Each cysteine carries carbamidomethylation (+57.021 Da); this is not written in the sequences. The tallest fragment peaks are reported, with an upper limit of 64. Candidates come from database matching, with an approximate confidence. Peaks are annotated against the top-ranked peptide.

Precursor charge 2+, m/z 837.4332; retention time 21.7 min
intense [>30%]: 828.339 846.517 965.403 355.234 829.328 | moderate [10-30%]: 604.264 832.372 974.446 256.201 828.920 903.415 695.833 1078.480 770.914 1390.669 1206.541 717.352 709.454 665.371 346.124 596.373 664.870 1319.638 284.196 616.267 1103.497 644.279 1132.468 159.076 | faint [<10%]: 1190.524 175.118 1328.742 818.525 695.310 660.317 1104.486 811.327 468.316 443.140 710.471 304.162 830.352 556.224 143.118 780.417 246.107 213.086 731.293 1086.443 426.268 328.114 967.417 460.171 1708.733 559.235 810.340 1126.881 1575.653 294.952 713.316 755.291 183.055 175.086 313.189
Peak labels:
m/z 346.124: y3
m/z 460.171: y4
m/z 616.267: y5
m/z 731.293: y6
m/z 828.339: y7
m/z 965.403: y8
m/z 1078.480: y9
m/z 1206.541: y10
m/z 1319.638: y11
m/z 660.317: y11++
m/z 1390.669: y12
m/z 695.833: y12++
m/z 284.196: b2
m/z 355.234: b3
m/z 468.316: b4
m/z 596.373: b5
m/z 709.454: b6
m/z 846.517: b7
m/z 1328.742: b11
m/z 664.870: b11++
m/z 770.914: b13++
m/z 328.114: y3-H2O
m/z 443.140: y4-NH3
m/z 810.340: y7-H2O
m/z 811.327: y7-NH3
m/z 143.118: a1
m/z 256.201: a2
m/z 818.525: a7
m/z 828.920: p-NH3++
m/z 213.086: internal-PD
m/z 313.189: internal-ALQ
m/z 426.268: internal-LALQ
m/z 695.310: internal-PDRNPD
m/z 665.371: b11++ isotope
Candidate peptides:
- (ac)-KLALQLHPDRNPDD | 99%
Mass error: -0.9 ppm; Intensity explained: 68%; Taxon: Homo sapiens; Neutral mass: 1672.852 Da; Residues the ladder does not order: K1-L2, P12-D13

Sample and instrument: The sample material stems from Homo sapiens. Conditions of this sample: run type: fraction series; strain: Jurkat; material: cell lysate; extract: ubiquitinated peptides (COFRADIC enrichment); method: Q Exactive. Fragmentation method: HCD.